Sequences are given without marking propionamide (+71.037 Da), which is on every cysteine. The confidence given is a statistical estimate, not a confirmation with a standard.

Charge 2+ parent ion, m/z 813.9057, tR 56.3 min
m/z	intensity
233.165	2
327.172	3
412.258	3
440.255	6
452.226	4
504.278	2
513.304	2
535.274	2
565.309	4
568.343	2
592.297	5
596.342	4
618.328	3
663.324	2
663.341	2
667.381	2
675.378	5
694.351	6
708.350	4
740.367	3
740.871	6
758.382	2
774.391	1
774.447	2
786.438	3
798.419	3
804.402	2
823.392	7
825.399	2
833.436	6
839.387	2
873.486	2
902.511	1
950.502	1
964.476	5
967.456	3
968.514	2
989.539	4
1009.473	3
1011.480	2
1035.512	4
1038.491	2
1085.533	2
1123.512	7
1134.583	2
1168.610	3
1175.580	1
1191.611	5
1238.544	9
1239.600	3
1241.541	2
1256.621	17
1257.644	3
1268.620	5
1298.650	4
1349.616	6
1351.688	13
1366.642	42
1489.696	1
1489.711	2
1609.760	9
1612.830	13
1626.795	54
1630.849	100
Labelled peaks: 233.17 a2+, 452.23 y3+, 504.28 b4+, 565.31 y4+, 618.33 b5+, 694.35 y5+, 740.37 y11++, 740.87 y11++ isotope, 804.40 b6+, 823.39 y6+, 1009.47 y7+, 1123.51 y8+, 1175.58 b9+, 1238.54 y9+, 1349.62 y10-NH3+, 1366.64 y10+, 1626.80 prec+
Suggested sequence: FIKDNWEELYNR
ID confidence: 99%
Formula: C75H107N19O22
Theoretical neutral mass: 1625.7838 Da
Intensity explained: 37%
Cleavages seen: 9 of 11
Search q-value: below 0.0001
Protein: Puromycin-sensitive aminopeptidase (NPEPPS, P55786)
Observed mass: 1625.797 Da

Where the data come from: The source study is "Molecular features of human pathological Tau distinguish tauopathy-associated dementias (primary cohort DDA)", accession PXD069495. The specimen is from Homo sapiens. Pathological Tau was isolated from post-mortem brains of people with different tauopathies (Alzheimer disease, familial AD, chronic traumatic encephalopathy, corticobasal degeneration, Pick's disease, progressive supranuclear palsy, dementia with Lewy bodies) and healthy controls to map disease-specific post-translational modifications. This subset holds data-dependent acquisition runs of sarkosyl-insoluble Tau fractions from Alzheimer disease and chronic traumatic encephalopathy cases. Recorded for this sample: material: cerebral cortex; clinical group: Alzheimer disease; extract: sarkosyl-insoluble fraction. Proteolytic enzyme: trypsin. The mass spectrometer used for acquisition was timsTOF Pro.